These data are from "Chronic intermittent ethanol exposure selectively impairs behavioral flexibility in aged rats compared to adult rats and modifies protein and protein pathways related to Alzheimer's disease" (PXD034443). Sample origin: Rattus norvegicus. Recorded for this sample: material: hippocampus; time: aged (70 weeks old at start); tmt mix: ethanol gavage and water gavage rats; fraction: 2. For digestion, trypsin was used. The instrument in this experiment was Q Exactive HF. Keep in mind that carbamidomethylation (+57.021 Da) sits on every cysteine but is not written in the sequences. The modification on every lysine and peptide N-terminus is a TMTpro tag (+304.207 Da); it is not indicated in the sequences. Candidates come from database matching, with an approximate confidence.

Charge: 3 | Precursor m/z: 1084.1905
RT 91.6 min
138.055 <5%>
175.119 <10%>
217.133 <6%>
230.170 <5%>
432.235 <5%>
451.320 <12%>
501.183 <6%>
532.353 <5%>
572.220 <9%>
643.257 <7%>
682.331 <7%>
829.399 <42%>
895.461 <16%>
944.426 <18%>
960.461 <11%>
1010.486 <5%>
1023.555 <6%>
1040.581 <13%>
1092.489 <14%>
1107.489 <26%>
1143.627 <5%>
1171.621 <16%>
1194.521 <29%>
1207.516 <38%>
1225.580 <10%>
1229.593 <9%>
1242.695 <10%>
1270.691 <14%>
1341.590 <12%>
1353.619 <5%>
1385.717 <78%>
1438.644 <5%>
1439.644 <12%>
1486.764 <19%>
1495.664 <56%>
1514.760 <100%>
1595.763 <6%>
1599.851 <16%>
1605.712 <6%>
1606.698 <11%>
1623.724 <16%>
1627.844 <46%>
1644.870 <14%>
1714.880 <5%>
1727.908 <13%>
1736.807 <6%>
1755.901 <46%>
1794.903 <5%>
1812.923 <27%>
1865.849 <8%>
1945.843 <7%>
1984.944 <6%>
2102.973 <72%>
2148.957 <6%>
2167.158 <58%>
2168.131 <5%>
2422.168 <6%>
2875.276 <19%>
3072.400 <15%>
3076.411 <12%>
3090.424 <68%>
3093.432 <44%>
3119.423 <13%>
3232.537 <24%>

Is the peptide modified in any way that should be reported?
No.

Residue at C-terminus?
R = arginine.

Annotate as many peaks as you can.
175.119 = y1+, 432.235 = y3+, 532.353 = b2+, 682.331 = y5+, 829.399 = y6+, 944.426 = y7+, 1023.555 = b7-NH3+, 1040.581 = b7+, 1107.489 = y8+, 1143.627 = a8+, 1171.621 = b8+, 1194.521 = y9+, 1242.695 = a9+, 1270.691 = b9+, 1341.590 = y10+, 1385.717 = b10+, 1438.644 = y11+, 1486.764 = a11+, 1495.664 = y12+, 1514.760 = b11+, 1599.851 = a12+, 1605.712 = y13-H2O+, 1606.698 = y13-NH3+, 1623.724 = y13+, 1627.844 = b12+, 1727.908 = a13+, 1736.807 = y14+, 1755.901 = b13+, 1794.903 = b14-H2O+, 1812.923 = b14+, 1865.849 = y15+, 2422.168 = b19+

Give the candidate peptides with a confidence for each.
ARPPGQEMVDELQGPFSYDFSYWAR
Confidence: secure, 99%

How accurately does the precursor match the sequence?
With a calculated m/z of 1084.1911, the error comes to -0.5 ppm.

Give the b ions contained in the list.
b2, b7, b8, b9, b10, b11, b12, b13, b14 and b19.